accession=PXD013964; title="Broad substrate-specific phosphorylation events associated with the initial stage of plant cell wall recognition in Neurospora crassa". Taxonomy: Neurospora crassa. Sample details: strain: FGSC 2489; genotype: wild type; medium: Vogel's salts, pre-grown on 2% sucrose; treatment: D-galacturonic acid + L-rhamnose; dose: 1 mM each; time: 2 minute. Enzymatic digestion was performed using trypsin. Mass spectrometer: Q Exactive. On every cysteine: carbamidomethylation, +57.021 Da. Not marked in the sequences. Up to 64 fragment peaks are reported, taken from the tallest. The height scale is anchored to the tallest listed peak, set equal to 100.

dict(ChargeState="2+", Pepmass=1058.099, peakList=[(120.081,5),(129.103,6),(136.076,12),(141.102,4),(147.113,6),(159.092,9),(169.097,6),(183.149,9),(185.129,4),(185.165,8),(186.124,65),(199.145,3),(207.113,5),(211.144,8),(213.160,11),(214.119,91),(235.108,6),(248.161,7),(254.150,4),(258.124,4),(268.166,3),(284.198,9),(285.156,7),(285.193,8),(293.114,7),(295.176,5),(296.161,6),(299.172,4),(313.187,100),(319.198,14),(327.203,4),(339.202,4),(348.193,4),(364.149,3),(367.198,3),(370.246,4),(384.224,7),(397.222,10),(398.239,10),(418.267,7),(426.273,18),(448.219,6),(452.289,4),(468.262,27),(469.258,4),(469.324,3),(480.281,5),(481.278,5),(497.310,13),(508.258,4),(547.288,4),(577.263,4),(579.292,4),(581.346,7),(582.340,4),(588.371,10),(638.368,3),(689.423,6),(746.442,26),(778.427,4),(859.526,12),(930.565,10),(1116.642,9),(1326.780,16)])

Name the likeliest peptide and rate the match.
NVVIAYEPIWAIGTGLVATK, 99%

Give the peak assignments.
147.113  y1
248.161  y2
319.198  y3
418.267  y4
588.371  y6
689.423  y7
746.442  y8
859.526  y9
930.565  y10
1116.642  y11
1326.780  y13
214.119  b2
313.187  b3
426.273  b4
497.310  b5
129.103  y1-H2O
295.176  b3-H2O
296.161  b3-NH3
480.281  b5-NH3
186.124  a2
285.193  a3
183.149  int. PI-CO
185.129  int. IA
185.165  int. VI-CO
199.145  int. VV
207.113  int. AY-CO
211.144  int. PI
213.160  int. VI
235.108  int. AY
258.124  int. WA
284.198  int. VIA
293.114  int. YE
348.193  int. IAY
364.149  int. AYE
397.222  int. PIW
468.262  int. PIWA
581.346  int. PIWAI
638.368  int. PIWAIG
136.076  immonium Y
159.092  immonium W

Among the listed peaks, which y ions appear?
y1, y2, y3, y4, y6, y7, y8, y9, y10, y11 and y13.